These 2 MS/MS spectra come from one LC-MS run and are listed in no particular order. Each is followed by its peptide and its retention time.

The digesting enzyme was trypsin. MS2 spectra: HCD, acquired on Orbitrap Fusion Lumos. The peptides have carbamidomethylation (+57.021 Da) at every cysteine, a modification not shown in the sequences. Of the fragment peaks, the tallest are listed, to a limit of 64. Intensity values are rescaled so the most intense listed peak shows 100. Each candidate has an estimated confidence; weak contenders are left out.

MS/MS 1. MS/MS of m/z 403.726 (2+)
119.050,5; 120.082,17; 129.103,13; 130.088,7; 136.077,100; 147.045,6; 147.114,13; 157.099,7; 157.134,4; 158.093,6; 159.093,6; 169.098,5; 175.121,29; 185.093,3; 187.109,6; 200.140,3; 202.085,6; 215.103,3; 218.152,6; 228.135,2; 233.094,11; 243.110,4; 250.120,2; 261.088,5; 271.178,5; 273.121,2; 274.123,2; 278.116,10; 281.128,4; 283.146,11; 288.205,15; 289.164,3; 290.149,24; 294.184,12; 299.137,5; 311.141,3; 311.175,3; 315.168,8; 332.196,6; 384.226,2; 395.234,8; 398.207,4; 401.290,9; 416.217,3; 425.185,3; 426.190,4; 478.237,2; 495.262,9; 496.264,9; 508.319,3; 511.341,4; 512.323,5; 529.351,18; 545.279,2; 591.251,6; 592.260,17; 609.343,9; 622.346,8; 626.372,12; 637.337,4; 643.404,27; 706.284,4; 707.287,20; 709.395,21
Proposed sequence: PSNLTFK (99%)
Marked peaks:
119.050,5 "?"; 120.082,17 "immonium F"; 129.103,13 "y1-H2O"; 130.088,7 "y1-NH3"; 136.077,100 "?"; 147.045,6 "?"; 147.114,13 "y1"; 157.099,7 "a2"; 157.134,4 "?"; 158.093,6 "?"; 159.093,6 "?"; 169.098,5 "?"; 175.121,29 "?"; 185.093,3 "b2"; 187.109,6 "?"; 200.140,3 "?"; 202.085,6 "?"; 215.103,3 "?"; 218.152,6 "?"; 228.135,2 "?"; 233.094,11 "?"; 243.110,4 "?"; 250.120,2 "?"; 261.088,5 "?"; 271.178,5 "?"; 273.121,2 "?"; 274.123,2 "?"; 278.116,10 "?"; 281.128,4 "b3-H2O"; 283.146,11 "?"; 288.205,15 "?"; 289.164,3 "?"; 290.149,24 "?"; 294.184,12 "y2"; 299.137,5 "b3"; 311.141,3 "?"; 311.175,3 "?"; 315.168,8 "?"; 332.196,6 "?"; 384.226,2 "?"; 395.234,8 "y3"; 398.207,4 "?"; 401.290,9 "?"; 416.217,3 "?"; 425.185,3 "?"; 426.190,4 "?"; 478.237,2 "?"; 495.262,9 "b5-H2O"; 496.264,9 "?"; 508.319,3 "y4"; 511.341,4 "?"; 512.323,5 "?"; 529.351,18 "?"; 545.279,2 "?"; 591.251,6 "?"; 592.260,17 "?"; 609.343,9 "?"; 622.346,8 "?"; 626.372,12 "?"; 637.337,4 "?"; 643.404,27 "?"; 706.284,4 "?"; 707.287,20 "?"; 709.395,21 "y6"
RT (min): 34.3

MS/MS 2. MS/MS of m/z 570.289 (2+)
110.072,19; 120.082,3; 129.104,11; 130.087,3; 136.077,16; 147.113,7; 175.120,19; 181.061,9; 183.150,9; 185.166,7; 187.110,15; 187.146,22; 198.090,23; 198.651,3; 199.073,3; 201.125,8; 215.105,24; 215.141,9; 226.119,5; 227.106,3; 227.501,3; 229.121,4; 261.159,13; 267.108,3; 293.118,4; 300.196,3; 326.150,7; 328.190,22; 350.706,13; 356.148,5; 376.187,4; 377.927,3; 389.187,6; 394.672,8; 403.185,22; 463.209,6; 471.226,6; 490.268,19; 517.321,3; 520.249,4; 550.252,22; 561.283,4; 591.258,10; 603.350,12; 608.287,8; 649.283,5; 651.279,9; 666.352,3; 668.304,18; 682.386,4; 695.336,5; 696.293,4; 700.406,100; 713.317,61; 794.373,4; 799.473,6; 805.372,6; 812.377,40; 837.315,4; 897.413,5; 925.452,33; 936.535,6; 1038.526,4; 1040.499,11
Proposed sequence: VDIVYSSN(deam)NK (95%); VDIVYSSNN(deam)K (5%)
Marked peaks (first sequence):
110.072,19 "?"; 120.082,3 "?"; 129.104,11 "y1-H2O"; 130.087,3 "y1-NH3"; 136.077,16 "immonium Y"; 147.113,7 "y1"; 175.120,19 "?"; 181.061,9 "?"; 183.150,9 "?"; 185.166,7 "?"; 187.110,15 "a2"; 187.146,22 "?"; 198.090,23 "?"; 198.651,3 "?"; 199.073,3 "?"; 201.125,8 "?"; 215.105,24 "b2"; 215.141,9 "?"; 226.119,5 "?"; 227.106,3 "?"; 227.501,3 "?"; 229.121,4 "?"; 261.159,13 "y2"; 267.108,3 "?"; 293.118,4 "?"; 300.196,3 "a3"; 326.150,7 "?"; 328.190,22 "b3"; 350.706,13 "?"; 356.148,5 "?"; 376.187,4 "y3"; 377.927,3 "?"; 389.187,6 "?"; 394.672,8 "?"; 403.185,22 "?"; 463.209,6 "?"; 471.226,6 "?"; 490.268,19 "?"; 517.321,3 "?"; 520.249,4 "?"; 550.252,22 "y5"; 561.283,4 "prec-H2O 2+"; 591.258,10 "?"; 603.350,12 "?"; 608.287,8 "?"; 649.283,5 "?"; 651.279,9 "?"; 666.352,3 "?"; 668.304,18 "?"; 682.386,4 "?"; 695.336,5 "?"; 696.293,4 "y6-NH3"; 700.406,100 "?"; 713.317,61 "y6"; 794.373,4 "y7-H2O"; 799.473,6 "?"; 805.372,6 "?"; 812.377,40 "y7"; 837.315,4 "?"; 897.413,5 "?"; 925.452,33 "?"; 936.535,6 "?"; 1038.526,4 "?"; 1040.499,11 "y9"
RT (min): 41.2